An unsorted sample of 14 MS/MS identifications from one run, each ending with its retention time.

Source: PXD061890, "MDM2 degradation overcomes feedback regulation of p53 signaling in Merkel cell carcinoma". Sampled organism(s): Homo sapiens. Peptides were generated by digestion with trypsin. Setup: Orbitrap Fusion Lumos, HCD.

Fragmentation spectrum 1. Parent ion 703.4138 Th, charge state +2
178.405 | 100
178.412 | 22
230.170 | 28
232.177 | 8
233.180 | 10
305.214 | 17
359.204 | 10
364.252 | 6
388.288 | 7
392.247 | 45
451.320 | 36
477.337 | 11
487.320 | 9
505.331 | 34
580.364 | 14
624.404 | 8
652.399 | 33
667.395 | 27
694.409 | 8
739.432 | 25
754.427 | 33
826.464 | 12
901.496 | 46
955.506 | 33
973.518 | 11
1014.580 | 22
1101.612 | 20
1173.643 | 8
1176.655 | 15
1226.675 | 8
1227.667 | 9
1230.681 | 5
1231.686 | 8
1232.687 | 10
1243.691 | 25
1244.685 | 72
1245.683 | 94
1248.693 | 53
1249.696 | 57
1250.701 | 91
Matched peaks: 901.496 -> y5+; 392.247 -> b1+; 451.320 -> y1+; 505.331 -> b2+; 652.399 -> b3+; 955.506 -> b6+; 754.427 -> y4+; 667.395 -> y3+; 739.432 -> b4+; 1014.580 -> y6+; 305.214 -> intact tag; 580.364 -> y2+; 826.464 -> b5+; 477.337 -> a2+; 487.320 -> b2-H2O+; 694.409 -> prec-H2O++; 624.404 -> a3+; 364.252 -> a1+
Assignment: [+304.2071]-SIFSSEK[+304.2071]
Conf.: 0.99
Elution time: 24.9 minutes

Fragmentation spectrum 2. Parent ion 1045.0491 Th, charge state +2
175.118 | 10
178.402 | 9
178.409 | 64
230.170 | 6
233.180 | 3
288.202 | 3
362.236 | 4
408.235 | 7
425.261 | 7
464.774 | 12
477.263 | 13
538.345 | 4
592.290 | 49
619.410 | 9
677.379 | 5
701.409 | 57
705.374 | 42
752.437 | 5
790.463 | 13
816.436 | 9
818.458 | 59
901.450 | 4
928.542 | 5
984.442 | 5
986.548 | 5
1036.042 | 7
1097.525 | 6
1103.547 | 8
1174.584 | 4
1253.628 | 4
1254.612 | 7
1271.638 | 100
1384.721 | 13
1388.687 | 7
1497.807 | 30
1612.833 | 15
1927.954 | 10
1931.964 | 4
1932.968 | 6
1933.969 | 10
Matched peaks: 1271.638 -> y11+; 818.458 -> b5+; 701.409 -> y5+; 592.290 -> b3+; 705.374 -> b4+; 1497.807 -> y13+; 1612.833 -> y14+; 1384.721 -> y12+; 790.463 -> a5+; 477.263 -> b2+; 175.118 -> y1+; 816.436 -> y6+; 1103.547 -> y9+; 1388.687 -> b11+; 1036.042 -> prec-H2O++; 1254.612 -> y11-NH3+; 425.261 -> y3+; 408.235 -> y3-NH3+; 986.548 -> b7+; 677.379 -> a4+; 901.450 -> b14++; 1253.628 -> y11-H2O+; 362.236 -> b1+; 538.345 -> y4+; 1174.584 -> y10+; 288.202 -> y2+
Assignment: [+304.2071]-GDDLLPAGTEDYIHIR
Conf.: 0.99
Elution time: 48.3 minutes

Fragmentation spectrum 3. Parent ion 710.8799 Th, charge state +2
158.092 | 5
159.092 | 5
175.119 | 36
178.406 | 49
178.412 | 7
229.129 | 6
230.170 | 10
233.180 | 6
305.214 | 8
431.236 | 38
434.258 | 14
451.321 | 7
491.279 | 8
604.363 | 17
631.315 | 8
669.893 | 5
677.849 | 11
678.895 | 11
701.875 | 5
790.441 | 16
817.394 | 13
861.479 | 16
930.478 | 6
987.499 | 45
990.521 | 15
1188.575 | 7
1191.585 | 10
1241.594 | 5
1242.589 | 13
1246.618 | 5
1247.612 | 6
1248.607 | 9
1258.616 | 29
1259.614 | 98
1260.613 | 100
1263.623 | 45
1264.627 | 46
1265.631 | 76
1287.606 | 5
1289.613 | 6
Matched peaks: 987.499 -> y9+; 431.236 -> y4+; 175.119 -> y1+; 604.363 -> b3+; 790.441 -> b4+; 861.479 -> b5+; 990.521 -> b6+; 434.258 -> b1+; 817.394 -> y7+; 491.279 -> b2+; 305.214 -> intact tag; 631.315 -> y6+; 229.129 -> y2-NH3+; 930.478 -> y8+; 159.092 -> Imm-W; 701.875 -> prec-H2O++; 158.092 -> y1-NH3+
Assignment: [+304.2071]-EGLWAEGQAR
Conf.: 0.99
Elution time: 16.9 minutes

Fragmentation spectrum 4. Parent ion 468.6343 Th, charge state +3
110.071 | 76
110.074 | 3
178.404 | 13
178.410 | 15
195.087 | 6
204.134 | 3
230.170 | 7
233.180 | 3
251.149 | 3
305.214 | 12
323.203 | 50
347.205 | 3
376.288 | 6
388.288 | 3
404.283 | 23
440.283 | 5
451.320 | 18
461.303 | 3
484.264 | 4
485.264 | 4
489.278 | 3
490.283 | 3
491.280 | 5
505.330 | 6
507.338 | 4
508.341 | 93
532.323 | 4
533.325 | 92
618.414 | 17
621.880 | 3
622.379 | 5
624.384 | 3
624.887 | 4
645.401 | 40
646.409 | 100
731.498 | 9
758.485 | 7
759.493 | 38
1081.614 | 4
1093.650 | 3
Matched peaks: 646.409 -> b3+; 508.341 -> y2+; 533.325 -> b2+; 110.071 -> Imm-H; 323.203 -> y3++; 645.401 -> y3+; 759.493 -> b4+; 404.283 -> b1+; 451.320 -> y1+; 618.414 -> a3+; 305.214 -> intact tag; 731.498 -> a4+; 758.485 -> y4+; 195.087 -> internal-HG; 376.288 -> a1+; 505.330 -> a2+; 251.149 -> internal-IH
Assignment: [+304.2071]-VELIHGK[+304.2071]
Conf.: 0.99
Elution time: 20.4 minutes

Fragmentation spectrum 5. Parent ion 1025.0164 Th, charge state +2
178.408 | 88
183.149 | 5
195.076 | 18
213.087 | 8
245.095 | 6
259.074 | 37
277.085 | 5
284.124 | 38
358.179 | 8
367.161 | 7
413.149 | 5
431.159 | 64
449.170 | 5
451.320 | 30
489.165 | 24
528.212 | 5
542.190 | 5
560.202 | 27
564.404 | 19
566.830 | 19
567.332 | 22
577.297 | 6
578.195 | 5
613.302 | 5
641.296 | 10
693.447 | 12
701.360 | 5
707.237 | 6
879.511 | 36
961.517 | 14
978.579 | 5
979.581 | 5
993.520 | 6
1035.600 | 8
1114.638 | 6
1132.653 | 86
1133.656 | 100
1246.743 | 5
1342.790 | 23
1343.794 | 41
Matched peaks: 1133.656 -> y8+ M+1; 1132.653 -> y8+; 431.159 -> internal-M[+15.9949]PDA; 284.124 -> internal-PDA; 259.074 -> b2-H2O+; 879.511 -> y5+; 451.320 -> y1+; 560.202 -> b5+; 489.165 -> b4+; 1342.790 -> y10+; 567.332 -> y8++ M+1; 566.830 -> y8++; 564.404 -> y2+; 693.447 -> y3+; 641.296 -> internal-PDAM[+15.9949]PL; 213.087 -> b2-CH4SO+; 1035.600 -> y7+; 358.179 -> internal-M[+15.9949]PL; 245.095 -> internal-M[+15.9949]P; 1114.638 -> y8-H2O+; 707.237 -> b6+; 277.085 -> b2+; 979.581 -> y6+ M+1; 978.579 -> y6+; 542.190 -> b5-H2O+; 528.212 -> internal-PDAM[+15.9949]P
Assignment: [+42.0106]-SM[+15.9949]PDAM[+15.9949]PLPGVGEELK[+304.2071]
Conf.: 0.99
Elution time: 43.5 minutes

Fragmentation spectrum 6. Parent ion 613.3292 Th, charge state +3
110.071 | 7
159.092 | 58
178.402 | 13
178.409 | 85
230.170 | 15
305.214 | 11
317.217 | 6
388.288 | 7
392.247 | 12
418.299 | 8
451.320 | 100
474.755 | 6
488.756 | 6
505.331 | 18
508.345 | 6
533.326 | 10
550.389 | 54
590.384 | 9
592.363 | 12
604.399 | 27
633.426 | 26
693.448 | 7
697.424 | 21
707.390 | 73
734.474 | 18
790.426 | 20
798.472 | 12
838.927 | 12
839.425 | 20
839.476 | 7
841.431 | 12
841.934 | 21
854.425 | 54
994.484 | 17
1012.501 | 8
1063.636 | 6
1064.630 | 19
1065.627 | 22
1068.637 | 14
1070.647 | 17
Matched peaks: 451.320 -> y1+; 707.390 -> b4+; 159.092 -> Imm-W; 854.425 -> b5+; 550.389 -> y2+; 633.426 -> y3-CH4SO+; 697.424 -> y3+; 790.426 -> b5-CH4SO+; 505.331 -> b2+; 734.474 -> y4-CH4SO+; 392.247 -> b1+; 592.363 -> b3+; 798.472 -> y4+; 305.214 -> intact tag
Assignment: [+304.2071]-SISDM[+15.9949]WTM[+15.9949]VK[+304.2071]
Conf.: 0.99
Elution time: 32.2 minutes

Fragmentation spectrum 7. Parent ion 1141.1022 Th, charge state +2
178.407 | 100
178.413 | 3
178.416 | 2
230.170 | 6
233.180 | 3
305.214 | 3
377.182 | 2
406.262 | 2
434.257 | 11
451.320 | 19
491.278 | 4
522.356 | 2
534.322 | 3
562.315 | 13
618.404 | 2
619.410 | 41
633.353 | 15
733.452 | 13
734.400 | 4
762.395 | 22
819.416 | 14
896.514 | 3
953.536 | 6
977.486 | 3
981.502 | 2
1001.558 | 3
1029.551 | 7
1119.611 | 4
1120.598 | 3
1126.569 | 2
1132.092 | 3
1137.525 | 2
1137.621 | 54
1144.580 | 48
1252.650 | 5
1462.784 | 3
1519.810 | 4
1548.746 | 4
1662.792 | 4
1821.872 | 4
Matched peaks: 1137.621 -> y8+; 1144.580 -> b9+; 619.410 -> y3+; 762.395 -> b5+; 451.320 -> y1+; 633.353 -> b4+; 819.416 -> b6+; 733.452 -> y4+; 562.315 -> b3+; 434.257 -> b1+; 1029.551 -> b8+; 953.536 -> y6+; 1252.650 -> y9+; 1662.792 -> b14+; 1519.810 -> y12+; 1548.746 -> b13+; 1119.611 -> y8-H2O+; 734.400 -> a5+; 491.278 -> b2+; 534.322 -> a3+; 1132.092 -> prec-H2O++; 1001.558 -> a8+; 896.514 -> y5+; 1120.598 -> y8-NH3+; 305.214 -> intact tag; 1462.784 -> y11+; 522.356 -> y2+; 1126.569 -> b9-H2O+; 406.262 -> a1+
Assignment: [+304.2071]-EGAAEGPLDPSGYNPAK[+304.2071]
Conf.: 0.99
Elution time: 27.0 minutes

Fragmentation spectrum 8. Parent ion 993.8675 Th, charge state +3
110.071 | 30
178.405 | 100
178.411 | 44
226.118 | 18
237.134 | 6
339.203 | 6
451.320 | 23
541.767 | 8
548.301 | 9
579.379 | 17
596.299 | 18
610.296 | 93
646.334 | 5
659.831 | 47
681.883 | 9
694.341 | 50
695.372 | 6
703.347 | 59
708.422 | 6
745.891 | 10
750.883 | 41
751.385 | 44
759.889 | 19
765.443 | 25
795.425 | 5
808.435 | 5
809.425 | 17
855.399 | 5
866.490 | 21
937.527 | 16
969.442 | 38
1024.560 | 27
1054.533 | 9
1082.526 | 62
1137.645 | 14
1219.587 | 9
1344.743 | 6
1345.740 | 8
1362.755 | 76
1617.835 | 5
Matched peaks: 610.296 -> b7++; 1362.755 -> y10+; 1082.526 -> b6+; 703.347 -> b9++; 694.341 -> b9-H2O++; 659.831 -> b8++; 751.385 -> b10-H2O++ M+1; 750.883 -> b10-H2O++; 969.442 -> b5+; 110.071 -> Imm-H; 1024.560 -> y7+; 765.443 -> y4+; 451.320 -> y1+; 866.490 -> y5+; 759.889 -> b10++; 226.118 -> internal-PQ; 579.379 -> y2+; 809.425 -> b11++; 937.527 -> y6+; 1137.645 -> y8+; 1219.587 -> b7+; 1054.533 -> a6+; 548.301 -> b2+; 681.883 -> y10++; 1345.740 -> y10-NH3+; 339.203 -> internal-PQL; 708.422 -> y3+; 237.134 -> internal-HV; 1344.743 -> y10-H2O+; 695.372 -> b3+; 1617.835 -> b11+; 855.399 -> b4+
Assignment: [+304.2071]-ENFC[+57.0215]NIHVSLVPQLSATGEQK[+304.2071]
Conf.: 0.99
Elution time: 60.9 minutes

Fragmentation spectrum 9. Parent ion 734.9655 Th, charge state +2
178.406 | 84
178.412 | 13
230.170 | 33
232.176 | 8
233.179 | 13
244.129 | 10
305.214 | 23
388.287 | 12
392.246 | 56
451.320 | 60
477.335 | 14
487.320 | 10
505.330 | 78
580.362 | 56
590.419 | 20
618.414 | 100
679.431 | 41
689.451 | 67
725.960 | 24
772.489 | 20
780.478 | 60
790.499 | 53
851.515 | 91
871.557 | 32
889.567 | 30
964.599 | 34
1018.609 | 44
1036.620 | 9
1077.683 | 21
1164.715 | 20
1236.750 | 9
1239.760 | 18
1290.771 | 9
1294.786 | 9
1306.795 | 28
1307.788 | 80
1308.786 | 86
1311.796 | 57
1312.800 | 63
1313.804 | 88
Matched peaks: 618.414 -> b3+; 851.515 -> y5+; 505.330 -> b2+; 689.451 -> b4+; 780.478 -> y4+; 451.320 -> y1+; 580.362 -> y2+; 392.246 -> b1+; 790.499 -> b5+; 1018.609 -> b7+; 679.431 -> y3+; 964.599 -> y6+; 871.557 -> b6-H2O+; 889.567 -> b6+; 725.960 -> prec-H2O++; 305.214 -> intact tag; 1077.683 -> y7+; 772.489 -> b5-H2O+; 590.419 -> a3+; 477.335 -> a2+; 487.320 -> b2-H2O+
Assignment: [+304.2071]-SLIATVEK[+304.2071]
Conf.: 0.99
Elution time: 35.3 minutes

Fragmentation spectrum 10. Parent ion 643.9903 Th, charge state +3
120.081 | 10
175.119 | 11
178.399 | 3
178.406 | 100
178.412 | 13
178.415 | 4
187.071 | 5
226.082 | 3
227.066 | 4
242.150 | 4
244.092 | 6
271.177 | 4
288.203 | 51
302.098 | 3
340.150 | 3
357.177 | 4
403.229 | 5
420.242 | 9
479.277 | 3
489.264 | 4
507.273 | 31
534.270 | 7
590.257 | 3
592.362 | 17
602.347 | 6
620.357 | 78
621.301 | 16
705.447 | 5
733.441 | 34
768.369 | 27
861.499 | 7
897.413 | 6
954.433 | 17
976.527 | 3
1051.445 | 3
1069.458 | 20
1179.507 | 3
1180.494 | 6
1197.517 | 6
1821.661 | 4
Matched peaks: 620.357 -> b3+; 288.203 -> y2+; 733.441 -> b4+; 507.273 -> b2+; 768.369 -> y6+; 1069.458 -> y9+; 592.362 -> a3+; 954.433 -> y8+; 621.301 -> y5+; 175.119 -> y1+; 120.081 -> Imm-F; 420.242 -> b1+; 534.270 -> y4+; 861.499 -> b5+; 1197.517 -> y10+; 244.092 -> internal-QD; 1180.494 -> y10-NH3+; 602.347 -> b3-H2O+; 897.413 -> y7+; 705.447 -> a4+; 403.229 -> y3+; 187.071 -> internal-GE; 271.177 -> y2-NH3+; 357.177 -> internal-LQD; 489.264 -> b2-H2O+; 242.150 -> internal-LQ; 302.098 -> internal-DGE; 479.277 -> a2+; 1051.445 -> y9-H2O+; 976.527 -> b6+; 1179.507 -> y10-H2O+; 590.257 -> y10-H2O++
Assignment: [+304.2071]-DSLLQDGEFSMDLR
Conf.: 0.99
Elution time: 85.1 minutes

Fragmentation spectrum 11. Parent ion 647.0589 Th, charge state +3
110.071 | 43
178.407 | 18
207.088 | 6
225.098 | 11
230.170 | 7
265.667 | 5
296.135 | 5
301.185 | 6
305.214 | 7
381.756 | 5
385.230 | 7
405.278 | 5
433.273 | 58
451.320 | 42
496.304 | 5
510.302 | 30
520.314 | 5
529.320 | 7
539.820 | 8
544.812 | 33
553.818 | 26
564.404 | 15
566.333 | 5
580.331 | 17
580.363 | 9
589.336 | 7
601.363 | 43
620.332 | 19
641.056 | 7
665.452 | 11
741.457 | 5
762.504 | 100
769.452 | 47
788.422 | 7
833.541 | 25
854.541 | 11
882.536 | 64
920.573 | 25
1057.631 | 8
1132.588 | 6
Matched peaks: 762.504 -> y4+; 882.536 -> b6+; 433.273 -> b1+; 769.452 -> b5+; 601.363 -> b3+; 110.071 -> Imm-H; 451.320 -> y1+; 544.812 -> b8-H2O++; 510.302 -> b7++; 553.818 -> b8++; 920.573 -> y6+; 833.541 -> y5+; 580.331 -> b9-H2O++; 564.404 -> y2+; 225.098 -> internal-HS; 854.541 -> a6+; 665.452 -> y3+; 1057.631 -> y7+; 589.336 -> b9++; 529.320 -> y7++; 641.056 -> prec-H2O+++; 305.214 -> intact tag; 207.088 -> internal-HS-H2O; 741.457 -> a5+; 405.278 -> a1+; 520.314 -> y7-H2O++; 296.135 -> internal-HSA; 381.756 -> y4++
Assignment: [+304.2071]-QPAPAIHSAPTIK[+304.2071]
Conf.: 0.99
Elution time: 18.1 minutes

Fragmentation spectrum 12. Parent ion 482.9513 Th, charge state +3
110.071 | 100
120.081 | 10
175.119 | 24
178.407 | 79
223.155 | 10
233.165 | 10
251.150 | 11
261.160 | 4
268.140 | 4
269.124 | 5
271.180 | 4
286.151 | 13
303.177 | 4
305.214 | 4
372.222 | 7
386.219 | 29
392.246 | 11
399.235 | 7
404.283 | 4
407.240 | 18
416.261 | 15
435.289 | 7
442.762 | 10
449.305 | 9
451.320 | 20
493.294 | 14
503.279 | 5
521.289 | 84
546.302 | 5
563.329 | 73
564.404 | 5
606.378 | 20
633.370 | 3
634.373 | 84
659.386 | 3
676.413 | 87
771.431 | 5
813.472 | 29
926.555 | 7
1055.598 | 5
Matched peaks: 110.071 -> Imm-H; 676.413 -> y5+; 521.289 -> b2+; 634.373 -> b3+; 563.329 -> y4+; 813.472 -> y6+; 386.219 -> b4++; 175.119 -> y1+; 606.378 -> a3+; 407.240 -> y6++; 416.261 -> y3+; 493.294 -> a2+; 286.151 -> y2-NH3+; 392.246 -> b1+; 251.150 -> internal-IH; 223.155 -> internal-IH-CO; 120.081 -> Imm-F; 233.165 -> internal-LF-CO; 442.762 -> b5++; 926.555 -> y7+; 399.235 -> y3-NH3+; 503.279 -> b2-H2O+; 1055.598 -> y8+; 546.302 -> y4-NH3+; 771.431 -> b4+; 303.177 -> y2+; 305.214 -> intact tag; 261.160 -> internal-LF; 659.386 -> y5-NH3+
Assignment: [+304.2071]-SEIHLFLQR
Conf.: 0.99
Elution time: 32.9 minutes

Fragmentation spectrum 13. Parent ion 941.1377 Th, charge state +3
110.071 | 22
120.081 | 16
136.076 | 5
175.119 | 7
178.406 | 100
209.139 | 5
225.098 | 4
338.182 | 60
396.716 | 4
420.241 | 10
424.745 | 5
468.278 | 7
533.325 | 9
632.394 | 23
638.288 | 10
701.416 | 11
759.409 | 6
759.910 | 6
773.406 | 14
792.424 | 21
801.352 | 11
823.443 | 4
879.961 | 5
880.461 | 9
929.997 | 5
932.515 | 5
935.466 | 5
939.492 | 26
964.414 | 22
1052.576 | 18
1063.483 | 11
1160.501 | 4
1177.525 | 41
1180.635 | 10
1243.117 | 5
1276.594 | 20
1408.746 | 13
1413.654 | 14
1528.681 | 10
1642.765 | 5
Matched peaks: 338.182 -> y2+; 1177.525 -> y9+; 939.492 -> b5+; 632.394 -> b3+; 964.414 -> y7+; 110.071 -> Imm-H; 792.424 -> b4+; 1276.594 -> y10+; 1052.576 -> b6+; 120.081 -> Imm-F; 773.406 -> b10++; 1413.654 -> y11+; 1408.746 -> b9+; 801.352 -> y6+; 1063.483 -> y8+; 1180.635 -> b7+; 420.241 -> b1+; 638.288 -> y5+; 1528.681 -> y12+; 533.325 -> b2+; 880.461 -> b12++ M+1; 175.119 -> y1+; 879.961 -> b12++; 935.466 -> prec-NH3+++; 136.076 -> Imm-Y; 1160.501 -> y9-NH3+
Assignment: [+304.2071]-DLVC[+57.0215]FLQLDHVNVYYGQDYR
Conf.: 0.99
Elution time: 82.1 minutes

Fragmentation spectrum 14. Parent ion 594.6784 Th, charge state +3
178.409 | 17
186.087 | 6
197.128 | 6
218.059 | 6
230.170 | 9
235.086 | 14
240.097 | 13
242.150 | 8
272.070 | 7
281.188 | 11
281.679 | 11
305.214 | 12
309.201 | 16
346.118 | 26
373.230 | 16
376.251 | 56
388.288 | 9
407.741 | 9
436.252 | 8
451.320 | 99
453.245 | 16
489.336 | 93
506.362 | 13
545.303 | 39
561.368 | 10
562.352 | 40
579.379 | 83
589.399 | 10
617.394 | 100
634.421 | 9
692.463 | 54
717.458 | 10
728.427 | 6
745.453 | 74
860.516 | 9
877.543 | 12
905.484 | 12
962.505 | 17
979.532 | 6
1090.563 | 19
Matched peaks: 617.394 -> b3+; 451.320 -> y1+; 489.336 -> b2+; 579.379 -> y2+; 745.453 -> b4+; 376.251 -> b1+; 692.463 -> y3+; 562.352 -> y2-NH3+; 346.118 -> internal-QC[+57.0215]G; 1090.563 -> b7+; 962.505 -> b6+; 305.214 -> intact tag; 905.484 -> b5+; 877.543 -> y5+; 281.679 -> y2-NH3++; 561.368 -> y2-H2O+; 717.458 -> a4+; 589.399 -> a3+; 860.516 -> y5-NH3+; 242.150 -> internal-LQ; 218.059 -> internal-C[+57.0215]G; 186.087 -> internal-GQ; 728.427 -> b4-NH3+
Assignment: [+304.2071]-ALQQC[+57.0215]GQLQK[+304.2071]
Conf.: 0.99
Elution time: 15.5 minutes